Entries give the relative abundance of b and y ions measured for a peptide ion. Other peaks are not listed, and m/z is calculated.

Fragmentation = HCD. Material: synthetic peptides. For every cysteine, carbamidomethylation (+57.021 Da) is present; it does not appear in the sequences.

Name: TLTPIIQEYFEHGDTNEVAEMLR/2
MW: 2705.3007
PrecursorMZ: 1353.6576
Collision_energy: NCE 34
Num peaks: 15
175.119 93 y1
215.139 74 b2
288.203 28 y2
316.187 28 b3
419.243 39 y3
548.286 19 y4
619.323 23 y5
639.408 25 b6
718.392 22 y6
1062.525 71 y9
1234.573 100 y11
1371.632 87 y12
1500.675 39 y13
1647.743 57 y14
1810.807 35 y15

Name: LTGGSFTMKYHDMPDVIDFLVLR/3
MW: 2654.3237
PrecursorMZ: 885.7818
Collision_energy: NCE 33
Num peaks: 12
175.119 100 y1
215.139 22 b2
272.160 7 b3
288.203 6 y2
329.182 7 b4
387.271 16 y3
500.355 17 y4
716.879 7 y12^2+
1078.495 8 b19^2+
1120.566 50 y18^2+
1223.588 33 b11
1338.615 49 b12

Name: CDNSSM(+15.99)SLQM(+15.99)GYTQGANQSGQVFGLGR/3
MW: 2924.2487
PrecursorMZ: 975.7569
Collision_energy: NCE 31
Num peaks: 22
175.119 43 y1
232.140 91 y2
345.224 23 y3
402.246 89 y4
524.780 2 y10^2+
549.314 100 y5
581.802 7 y11^2+
648.383 50 y6
709.860 8 y14^2+
760.384 6 y15^2+
776.441 7 y7
833.463 61 y8
870.427 2 y17^2+
920.495 98 y9
1048.553 37 y10
1162.596 46 y11
1233.633 24 y12
1268.581 3 y24^2+
1290.655 35 y13
1418.714 13 y14
1519.761 9 y15
1739.846 2 y17

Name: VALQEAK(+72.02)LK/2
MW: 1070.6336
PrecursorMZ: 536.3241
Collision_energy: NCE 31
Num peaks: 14
147.113 64 y1
171.113 36 b2
260.197 4 y2
284.197 4 b3
394.729 2 y6^2+
412.255 3 b4
451.271 1 y7^2+
460.313 46 y3
463.271 1 b8^2+
531.350 100 y4
660.393 18 y5
788.451 30 y6
901.535 21 y7
972.572 15 y8

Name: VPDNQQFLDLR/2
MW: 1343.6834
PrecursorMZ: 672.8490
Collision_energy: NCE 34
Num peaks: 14
175.119 68 y1
197.128 40 b2
288.203 100 y2
312.155 9 b3
403.230 13 y3
516.314 13 y4
623.315 34 y10^2+
663.382 19 y5
791.441 15 y6
919.500 13 y7
1033.542 23 y8
1057.495 6 b9
1148.569 35 y9
1245.622 11 y10

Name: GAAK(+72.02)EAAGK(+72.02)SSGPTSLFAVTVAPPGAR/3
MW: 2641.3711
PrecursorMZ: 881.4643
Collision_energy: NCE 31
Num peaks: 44
129.066 1 b2
175.119 8 y1
200.103 8 b3
200.619 1 y4^2+
249.145 1 y5^2+
303.178 1 y3
336.172 1 b7^2+
400.219 16 b4
434.256 1 y9^2+
497.283 100 y5
529.262 12 b5
568.320 50 y6
600.299 17 b6
667.389 22 y7
671.336 15 b7
679.333 1 b14^2+
693.891 1 y14^2+
722.849 3 b15^2+
728.357 7 b8
742.417 1 y15^2+
768.436 44 y8
779.391 1 b16^2+
814.444 1 y17^2+
852.926 1 b17^2+
867.505 17 y9
888.444 1 b18^2+
928.473 12 b9
938.542 12 y10
988.502 10 b20^2+
1015.505 4 b10
1073.555 1 b22^2+
1085.610 11 y11
1102.537 3 b11
1122.081 1 b23^2+
1122.087 1 y23^2+
1159.559 5 b12
1256.612 1 b13
1357.659 1 b14
1444.691 2 b15
1483.827 1 y15
1557.776 1 b16
1714.912 1 y18
1775.881 2 b18
1874.949 1 b19

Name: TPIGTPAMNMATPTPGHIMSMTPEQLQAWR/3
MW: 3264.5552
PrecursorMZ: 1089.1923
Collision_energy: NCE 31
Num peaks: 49
175.119 13 y1
199.108 45 b2
312.192 27 b3
361.198 16 y2
369.213 40 b4
432.235 9 y3
470.261 68 b5
514.270 4 y8^2+
560.294 4 y4
564.793 4 y9^2+
567.314 2 b6
638.351 1 b7
673.378 1 y5
769.391 8 b8
801.437 1 y6
838.400 17 b17^2+
864.421 6 y14^2+
892.932 2 y15^2+
894.942 27 b18^2+
941.459 41 y16^2+
960.462 4 b19^2+
991.982 2 y17^2+
1003.978 1 b20^2+
1014.475 5 b10
1027.532 48 y8
1040.509 19 y18^2+
1069.499 12 b21^2+
1085.512 7 b11
1091.033 17 y19^2+
1120.023 2 b22^2+
1128.580 30 y9
1168.549 7 b23^2+
1186.559 8 b12
1192.071 14 y21^2+
1249.093 11 y22^2+
1259.620 12 y10
1314.613 8 y23^2+
1346.652 32 y11
1350.132 3 y24^2+
1384.660 4 b14
1398.658 100 y25^2+
1449.182 12 y26^2+
1453.189 4 b28^2+
1477.693 57 y12
1534.235 12 y28^2+
1590.777 13 y13
1675.793 1 b17
1784.857 1 y15
1881.910 4 y16

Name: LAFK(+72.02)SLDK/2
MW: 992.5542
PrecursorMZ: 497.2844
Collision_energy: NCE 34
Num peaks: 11
147.113 47 y1
185.128 28 b2
262.140 32 y2
332.197 4 b3
375.224 12 y3
405.224 20 y6^2+
462.256 58 y4
662.372 44 y5
809.440 100 y6
847.456 4 b7
880.477 71 y7

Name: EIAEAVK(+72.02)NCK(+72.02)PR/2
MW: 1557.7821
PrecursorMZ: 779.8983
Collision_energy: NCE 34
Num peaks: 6
175.119 100 y1
243.134 40 b2
272.172 65 y2
314.171 21 b3
472.288 18 y3
746.361 21 y5

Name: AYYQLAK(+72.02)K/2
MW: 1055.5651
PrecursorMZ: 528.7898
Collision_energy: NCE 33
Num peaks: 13
147.113 46 y1
235.108 51 b2
347.229 66 y2
398.171 8 b3
411.740 5 y6^2+
418.266 66 y3
493.271 2 y7^2+
526.230 3 b4
531.350 89 y4
639.314 3 b5
659.409 43 y5
822.472 100 y6
985.535 5 y7

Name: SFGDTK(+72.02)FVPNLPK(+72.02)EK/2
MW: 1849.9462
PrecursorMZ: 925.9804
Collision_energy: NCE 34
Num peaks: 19
147.113 5 y1
235.108 9 b2
276.155 2 y2
292.129 2 b3
407.156 4 b4
476.271 5 y3
508.204 4 b5
573.324 89 y4
686.408 10 y5
708.320 4 b6
800.451 4 y6
855.388 3 b7
897.504 100 y7
954.457 1 b8
996.572 20 y8
1143.641 16 y9
1165.552 3 b10
1343.757 5 y10
1444.805 2 y11

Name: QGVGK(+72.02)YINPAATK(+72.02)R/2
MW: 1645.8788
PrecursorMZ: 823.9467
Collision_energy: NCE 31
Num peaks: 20
175.119 61 y1
186.087 21 b2
285.156 26 b3
342.177 38 b4
375.235 3 y2
476.283 16 y3
542.293 9 b5
547.320 20 y4
618.357 9 y5
705.357 8 b6
715.410 100 y6
759.917 4 y13^2+
818.441 2 b7
829.453 81 y7
942.537 74 y8
1029.536 7 b9
1105.600 64 y9
1305.716 17 y10
1362.738 34 y11
1461.806 4 y12

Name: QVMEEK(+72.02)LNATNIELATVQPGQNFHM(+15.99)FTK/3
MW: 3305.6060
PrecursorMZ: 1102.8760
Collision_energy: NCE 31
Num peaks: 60
147.113 8 y1
228.134 70 b2
248.160 6 y2
359.175 14 b3
395.229 4 y3
465.734 3 b7^2+
470.721 1 y7^2+
488.217 23 b4
522.755 4 b8^2+
542.264 9 y4
558.274 8 b9^2+
563.261 3 y9^2+
608.798 3 b10^2+
611.787 47 y10^2+
617.260 20 b5
665.819 3 b11^2+
675.817 3 y11^2+
679.323 16 y5
722.361 16 b12^2+
725.351 2 y12^2+
775.875 6 y13^2+
786.882 11 b13^2+
811.393 6 y14^2+
817.376 16 b6
826.392 10 y6
843.424 6 b14^2+
867.935 3 y15^2+
878.943 1 b15^2+
929.467 3 b16^2+
930.460 15 b7
932.457 7 y16^2+
988.999 1 y17^2+
1044.503 2 b8
1046.020 3 y18^2+
1091.557 1 b19^2+
1096.544 12 y19^2+
1115.540 7 b9
1125.515 7 y9
1132.062 8 y20^2+
1184.097 2 b21^2+
1189.084 9 y21^2+
1216.588 11 b10
1222.567 100 y10
1245.626 8 y22^2+
1330.631 6 b11
1345.684 17 y23^2+
1350.626 17 y11
1410.205 2 y24^2+
1443.715 3 b12
1449.694 14 y12
1456.699 1 b25^2+
1474.727 3 y25^2+
1550.742 19 y13
1572.757 1 b13
1589.781 1 y27^2+
1621.779 13 y14
1734.863 4 y15
1756.879 1 b15
1857.926 1 b16
1863.906 3 y16